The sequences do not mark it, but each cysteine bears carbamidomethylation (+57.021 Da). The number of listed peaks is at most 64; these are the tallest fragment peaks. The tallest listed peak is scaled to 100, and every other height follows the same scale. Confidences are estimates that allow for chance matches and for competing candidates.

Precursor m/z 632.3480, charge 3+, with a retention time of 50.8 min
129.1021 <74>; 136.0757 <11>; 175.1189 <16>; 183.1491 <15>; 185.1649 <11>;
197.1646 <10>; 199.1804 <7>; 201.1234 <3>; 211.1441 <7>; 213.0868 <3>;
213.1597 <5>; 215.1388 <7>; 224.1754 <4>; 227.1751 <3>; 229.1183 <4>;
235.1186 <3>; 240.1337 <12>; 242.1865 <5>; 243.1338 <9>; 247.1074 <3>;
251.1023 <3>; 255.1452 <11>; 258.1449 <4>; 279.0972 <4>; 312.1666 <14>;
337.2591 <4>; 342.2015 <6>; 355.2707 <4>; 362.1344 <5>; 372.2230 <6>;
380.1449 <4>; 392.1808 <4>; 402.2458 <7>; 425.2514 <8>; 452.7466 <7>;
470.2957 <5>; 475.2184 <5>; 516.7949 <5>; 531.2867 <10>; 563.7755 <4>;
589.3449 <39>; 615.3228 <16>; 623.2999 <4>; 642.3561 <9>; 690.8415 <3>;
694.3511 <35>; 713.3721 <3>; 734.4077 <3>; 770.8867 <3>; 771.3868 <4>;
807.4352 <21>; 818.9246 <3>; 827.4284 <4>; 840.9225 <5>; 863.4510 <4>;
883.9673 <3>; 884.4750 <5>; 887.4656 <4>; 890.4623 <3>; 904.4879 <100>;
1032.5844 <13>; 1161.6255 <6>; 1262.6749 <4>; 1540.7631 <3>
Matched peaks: 136.0757 imm. Y | 175.1189 y1 | 183.1491 internal PL-CO | 199.1804 internal LL-CO | 201.1234 internal LD-CO | 211.1441 internal PL | 224.1754 b2-H2O | 227.1751 internal LL | 229.1183 internal LD | 240.1337 internal EK-H2O | 242.1865 b2 | 251.1023 internal DY-CO | 258.1449 internal EK | 279.0972 internal DY | 337.2591 b3-H2O | 342.2015 internal LLD | 355.2707 b3 | 362.1344 internal DYT-H2O | 380.1449 internal DYT | 392.1808 internal LDY | 402.2458 y3 | 452.7466 y7++ | 470.2957 b4 | 516.7949 y8++ | 531.2867 y4 | 694.3511 y5 | 713.3721 y11++ | 734.4077 b6 | 770.8867 y12++ | 771.3868 y12++ iso1 | 807.4352 y6 | 827.4284 y13++ | 863.4510 b7 | 883.9673 y14++ | 884.4750 y14++ iso1 | 887.4656 y7-NH3 | 904.4879 y7 | 1032.5844 y8 | 1161.6255 y9 | 1262.6749 y10 | 1540.7631 y12
Hits:
1. KLLDYTEKPLYENLR, probability 0.99
Mods: none; Theoretical neutral mass: 1894.0200 Da; Precursor mass error: +1.1 ppm; Intensity explained: 60%; Bond coverage: 13 of 14; Source protein: Serine/threonine-protein kinase VRK1 (VRK1, Q99986); Organism: Homo sapiens; Neutral mass: 1894.022 Da

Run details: Source species: Homo sapiens. The sample: clinical group: histologically normal; time: fetal; material: ovary; extract: basic reversed-phase peptide fractionation; method: basic reversed-phase fractionation, LTQ Orbitrap Elite; fraction: 22. Precursors were fragmented using HCD.